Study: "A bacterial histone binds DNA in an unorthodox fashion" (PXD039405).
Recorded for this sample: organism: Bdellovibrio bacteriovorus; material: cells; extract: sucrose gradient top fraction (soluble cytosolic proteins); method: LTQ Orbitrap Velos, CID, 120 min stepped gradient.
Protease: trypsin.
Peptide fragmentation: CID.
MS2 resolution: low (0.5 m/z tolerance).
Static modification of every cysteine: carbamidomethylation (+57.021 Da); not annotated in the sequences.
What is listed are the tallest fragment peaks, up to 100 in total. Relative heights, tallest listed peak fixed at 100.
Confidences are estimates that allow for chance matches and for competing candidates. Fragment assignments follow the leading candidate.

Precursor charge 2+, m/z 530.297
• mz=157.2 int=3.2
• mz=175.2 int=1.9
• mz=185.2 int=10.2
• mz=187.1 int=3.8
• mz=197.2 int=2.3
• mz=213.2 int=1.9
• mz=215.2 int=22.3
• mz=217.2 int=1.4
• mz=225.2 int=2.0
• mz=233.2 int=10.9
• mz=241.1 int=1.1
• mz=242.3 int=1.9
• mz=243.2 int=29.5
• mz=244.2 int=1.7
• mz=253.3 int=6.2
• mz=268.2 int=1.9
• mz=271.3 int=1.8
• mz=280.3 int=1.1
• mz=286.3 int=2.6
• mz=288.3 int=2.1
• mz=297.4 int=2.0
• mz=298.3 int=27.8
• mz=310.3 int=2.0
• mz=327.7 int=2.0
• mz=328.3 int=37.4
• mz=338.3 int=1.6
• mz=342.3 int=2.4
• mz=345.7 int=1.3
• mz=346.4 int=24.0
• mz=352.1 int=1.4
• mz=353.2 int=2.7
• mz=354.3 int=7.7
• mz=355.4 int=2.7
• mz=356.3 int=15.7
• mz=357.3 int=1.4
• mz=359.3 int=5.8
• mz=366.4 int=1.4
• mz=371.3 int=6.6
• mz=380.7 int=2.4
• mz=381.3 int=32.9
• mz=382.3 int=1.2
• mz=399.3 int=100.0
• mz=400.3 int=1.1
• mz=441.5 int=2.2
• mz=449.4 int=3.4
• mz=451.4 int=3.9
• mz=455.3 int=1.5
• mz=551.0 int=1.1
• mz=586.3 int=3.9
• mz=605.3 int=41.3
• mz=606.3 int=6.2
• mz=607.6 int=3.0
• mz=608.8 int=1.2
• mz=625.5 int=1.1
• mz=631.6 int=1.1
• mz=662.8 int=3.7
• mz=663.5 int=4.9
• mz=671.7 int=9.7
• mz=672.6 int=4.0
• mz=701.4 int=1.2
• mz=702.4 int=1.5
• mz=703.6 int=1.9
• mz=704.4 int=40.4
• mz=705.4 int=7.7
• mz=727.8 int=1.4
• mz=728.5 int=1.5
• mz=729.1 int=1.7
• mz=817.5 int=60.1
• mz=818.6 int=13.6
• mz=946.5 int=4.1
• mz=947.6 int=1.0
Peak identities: y1-H2O (157.2), a2 (215.2), b2 (243.2), y2 (288.3), a3 (328.3), y3-NH3 (342.3), b3 (356.3), b3 isotope (357.3), y3 (359.3), b5 (586.3), y5 (605.3), y5 isotope (606.3), y6 (704.4), y6 isotope (705.4), y7 (817.5), y7 isotope (818.6), y8 (946.5), y8 isotope (947.6)
Sequence: IEIVMDALR
ID confidence: confident
Modifications: none
Calculated mass: 1058.5794 Da
Explained intensity: 48%
Protein's organism: Bdellovibrio bacteriovorus
Observed mass: 1058.579 Da
Stretches of unproven order: L8-R9